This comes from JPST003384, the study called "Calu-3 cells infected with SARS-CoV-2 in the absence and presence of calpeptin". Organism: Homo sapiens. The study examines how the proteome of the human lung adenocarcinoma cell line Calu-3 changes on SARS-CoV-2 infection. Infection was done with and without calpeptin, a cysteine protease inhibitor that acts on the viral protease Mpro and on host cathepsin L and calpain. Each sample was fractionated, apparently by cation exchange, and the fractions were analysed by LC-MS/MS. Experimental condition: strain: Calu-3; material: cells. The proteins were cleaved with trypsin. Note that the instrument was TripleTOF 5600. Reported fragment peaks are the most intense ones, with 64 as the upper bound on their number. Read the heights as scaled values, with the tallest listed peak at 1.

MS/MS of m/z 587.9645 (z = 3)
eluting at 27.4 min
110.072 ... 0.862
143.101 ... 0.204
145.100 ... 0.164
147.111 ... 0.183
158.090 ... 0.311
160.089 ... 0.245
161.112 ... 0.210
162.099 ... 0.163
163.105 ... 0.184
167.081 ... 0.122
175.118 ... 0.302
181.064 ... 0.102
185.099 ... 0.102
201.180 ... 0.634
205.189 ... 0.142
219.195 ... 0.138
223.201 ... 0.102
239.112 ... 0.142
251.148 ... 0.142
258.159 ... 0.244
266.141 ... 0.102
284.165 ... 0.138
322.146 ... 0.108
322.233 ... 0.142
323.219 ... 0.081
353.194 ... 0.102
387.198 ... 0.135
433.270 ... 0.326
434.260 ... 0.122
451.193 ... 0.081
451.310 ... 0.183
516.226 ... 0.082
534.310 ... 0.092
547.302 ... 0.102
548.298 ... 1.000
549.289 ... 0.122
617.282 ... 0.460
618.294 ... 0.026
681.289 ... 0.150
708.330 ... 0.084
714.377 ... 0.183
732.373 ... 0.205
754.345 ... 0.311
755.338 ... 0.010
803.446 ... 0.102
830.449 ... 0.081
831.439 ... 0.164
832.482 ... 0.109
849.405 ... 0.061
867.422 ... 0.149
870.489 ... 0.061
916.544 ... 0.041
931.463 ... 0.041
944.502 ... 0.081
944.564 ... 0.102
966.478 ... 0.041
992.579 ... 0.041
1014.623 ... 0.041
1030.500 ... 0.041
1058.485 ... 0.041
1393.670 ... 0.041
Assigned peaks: y1 at 175.118 | y3 at 451.193 | y5 at 681.289 | y8 at 1030.500 | b1 at 433.270 | b2 at 548.298 | b4 at 732.373 | b5 at 831.439 | y1-17 at 158.090 | y3-64 at 387.198 | y6-64 at 754.345 | b4-18 at 714.377 | imm(H) at 110.072
Rank 1: [iTRAQ8plex]-QDPSVLHTEEM[Oxidation]R
How sure: 99%
Competing matches: n/a
Formula: C66[13C]7H120N21[15N]O26S; Calculated monoisotopic mass: 1760.8670 Da; Error: +2.6 ppm; Bond coverage: 7 of 11; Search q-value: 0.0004; Neutral mass: 1760.872 Da; Order not fixed by the main ion series: P3-S4, L6-H7, T8-E9, E10-M11